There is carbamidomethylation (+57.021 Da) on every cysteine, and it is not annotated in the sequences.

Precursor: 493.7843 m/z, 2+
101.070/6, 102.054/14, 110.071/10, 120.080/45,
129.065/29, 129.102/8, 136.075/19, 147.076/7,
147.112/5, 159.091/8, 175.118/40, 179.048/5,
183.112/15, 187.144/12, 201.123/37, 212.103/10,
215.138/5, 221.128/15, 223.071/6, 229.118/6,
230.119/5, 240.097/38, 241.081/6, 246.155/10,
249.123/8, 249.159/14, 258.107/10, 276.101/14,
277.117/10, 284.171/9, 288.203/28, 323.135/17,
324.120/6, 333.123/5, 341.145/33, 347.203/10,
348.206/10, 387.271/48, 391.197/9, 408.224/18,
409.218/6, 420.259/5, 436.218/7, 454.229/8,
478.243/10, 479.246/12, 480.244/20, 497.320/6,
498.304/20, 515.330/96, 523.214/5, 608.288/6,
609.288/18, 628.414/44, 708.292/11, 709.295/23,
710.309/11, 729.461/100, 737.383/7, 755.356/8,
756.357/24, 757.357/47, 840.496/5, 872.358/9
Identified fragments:
101.070,Imm-Q
102.054,a1
175.118,y1
187.144,TL-CO internal
215.138,TL internal
240.097,b2-H2O
241.081,b2-NH3
258.107,b2
288.203,y2
341.145,b3-H2O
387.271,y3
420.259,y7-H2O^2
454.229,b4-H2O
497.320,y4-H2O
498.304,y4-NH3
515.330,y4
628.414,y5
729.461,y6
840.496,y7-NH3
Proposed peptides:
  EQTLQVLR (99%)
Molecular formula: C42H75N13O14 | Calculated monoisotopic mass: 985.5556 Da | Share of listed intensity explained: 47% | Measured neutral mass: 985.554 Da

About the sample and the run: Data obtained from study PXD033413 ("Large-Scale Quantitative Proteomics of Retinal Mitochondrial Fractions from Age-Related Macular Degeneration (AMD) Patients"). The analysed material came from Homo sapiens. RPE pellets freeze/thawed, differential centrifugation to organelle-enriched fraction; surfactant cocktail extraction, precipitation, on-pellet tryptic digestion; nano-LC (65 cm C18, 180 min) Orbitrap Fusion Lumos DDA, HCD, 240k MS1 (IonStar label-free). Sample details: material: retinal pigment epithelium, organelle-enriched fraction; clinical group: early AMD (Minnesota Grading System stage 2). Enzyme: trypsin. MS instrument: Orbitrap Fusion Lumos.